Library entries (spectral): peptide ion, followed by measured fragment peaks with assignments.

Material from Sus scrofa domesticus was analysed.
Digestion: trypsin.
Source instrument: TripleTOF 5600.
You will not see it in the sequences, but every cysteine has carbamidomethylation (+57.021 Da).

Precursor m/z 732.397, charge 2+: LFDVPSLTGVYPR
110.0717 ... 2, 120.0798 ... 5 = Imm-F, 136.0756 ... 3 = Imm-Y, 176.1142 ... 2, 187.1111 ... 2, 201.1223 ... 2 = int SL, 226.1175 ... 2, 230.1194 ... 2,
233.1668 ... 9 = a2, 261.1616 ... 7 = b2, 272.1696 ... 4 = y2, 298.1732 ... 2, 317.1538 ... 2, 328.1945 ... 3, 359.1748 ... 2, 376.1863 ... 41 = b3,
418.2058 ... 2 = y3-NH3, 435.2322 ... 4 = y3, 443.2218 ... 2, 447.2596 ... 10 = a4, 475.2554 ... 5 = b4, 555.3062 ... 2, 591.3299 ... 8 = y5, 616.3802 ... 3,
667.3401 ... 2 = y12-NH3^2, 692.3850 ... 5 = y6, 773.3738 ... 2, 805.4643 ... 2 = y7, 872.5298 ... 2, 875.4504 ... 2 = y8-NH3, 886.4558 ... 2, 892.4908 ... 6 = y8,
919.3784 ... 2, 959.5604 ... 5, 989.5351 ... 3, 989.5392 ... 100 = y9, 1006.4692 ... 2, 1016.5814 ... 11, 1087.6049 ... 17, 1203.6351 ... 14 = y11
Match probability: 99%

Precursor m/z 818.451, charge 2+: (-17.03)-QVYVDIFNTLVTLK
120.0801 ... 8 = Imm-F, 129.1023 ... 5 = y1-H2O, 136.0762 ... 34 = Imm-Y, 147.1125 ... 6 = y1, 201.1243 ... 5 = int VT, 235.1454 ... 11, 260.1920 ... 5 = y2, 281.0497 ... 6,
345.1574 ... 8 = int FNT-H2O, 346.1762 ... 10 = a3, 355.0706 ... 6, 356.0681 ... 8, 361.2454 ... 23 = y3, 363.1655 ... 8 = int FNT, 374.1712 ... 37 = b3, 378.1667 ... 37 = int YVD,
445.2440 ... 19 = a4, 458.2392 ... 10, 460.3131 ... 16 = y4, 473.2414 ... 22 = b4, 476.2485 ... 10 = int IFNT, 573.2529 ... 5, 573.3992 ... 9 = y5, 588.2666 ... 33 = b5,
591.2827 ... 8, 658.3471 ... 6, 674.4460 ... 13 = y6, 686.3504 ... 6, 701.3552 ... 10 = b6, 771.4433 ... 6, 788.4843 ... 29 = y7, 844.4935 ... 6,
918.5314 ... 6 = y8-NH3, 935.5529 ... 100 = y8, 950.5526 ... 5, 1045.5044 ... 6 = b9-H2O, 1048.6453 ... 29 = y9, 1145.6477 ... 5 = y10-H2O, 1163.6677 ... 86 = y10, 1262.7222 ... 9 = y11
Match probability: 99%